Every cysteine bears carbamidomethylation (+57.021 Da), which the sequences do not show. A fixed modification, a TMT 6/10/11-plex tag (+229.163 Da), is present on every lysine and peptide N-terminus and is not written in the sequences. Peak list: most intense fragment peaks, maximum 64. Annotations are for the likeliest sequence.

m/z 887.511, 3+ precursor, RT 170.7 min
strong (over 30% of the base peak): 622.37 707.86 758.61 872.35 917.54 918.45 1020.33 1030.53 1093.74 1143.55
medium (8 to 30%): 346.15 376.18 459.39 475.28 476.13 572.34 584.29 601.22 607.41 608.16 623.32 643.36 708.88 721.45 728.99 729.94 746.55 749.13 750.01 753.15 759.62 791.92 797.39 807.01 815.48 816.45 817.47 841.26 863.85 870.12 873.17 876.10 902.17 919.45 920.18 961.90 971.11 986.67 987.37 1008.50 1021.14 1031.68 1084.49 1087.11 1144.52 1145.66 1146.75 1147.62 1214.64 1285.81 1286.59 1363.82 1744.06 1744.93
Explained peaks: [(376.18, "y1+"), (459.39, "y6++"), (475.28, "y2+"), (572.34, "a4+ or b9++"), (622.37, "y3+"), (623.32, "y3+ isotope"), (643.36, "b11++"), (707.86, "b12++"), (721.45, "y4+"), (758.61, "b13++"), (807.01, "b14-H2O++ or y13-H2O++"), (872.35, "b15++"), (917.54, "y6+"), (918.45, "y6+ isotope"), (1020.33, "b18++"), (1030.53, "b8+"), (1031.68, "b8+ isotope"), (1084.49, "b19-H2O++"), (1093.74, "b19++"), (1143.55, "b9+"), (1144.52, "b9+ isotope"), (1145.66, "y8+"), (1214.64, "b10+"), (1285.81, "b11+")]
Matches:
  ALEGTLSELAAETDLPVVFVK	0.99
Modified residues: only the fixed ones; Matched intensity: 60%; Source protein: Thioredoxin reductase 1, cytoplasmic (TXNRD1, Q16881); Organism: Homo sapiens; Order taken from the database: A1-E8, D14-L15, P16-V17

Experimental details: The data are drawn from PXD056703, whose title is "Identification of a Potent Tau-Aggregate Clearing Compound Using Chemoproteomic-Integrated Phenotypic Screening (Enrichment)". Source organism: Homo sapiens. Live SH-SY5Y cells treated with probe (5 µM) ± competitor (25 µM) 30 min; lysis, CuAAC click to biotin-azide, MeOH/CHCl3 precipitation, reduction/alkylation, streptavidin enrichment, on-bead trypsin digestion, TMT labelling, fractionation; Orbitrap Fusion Lumos. Experimental condition: strain: SH-SY5Y; material: cell lysate; extract: streptavidin enrichment of probe-labelled proteins. Protease for the digest: trypsin. The instrument in this experiment was Orbitrap Fusion Lumos; ions were fragmented by CID. The fragment scans are low resolution (about ±0.5 m/z).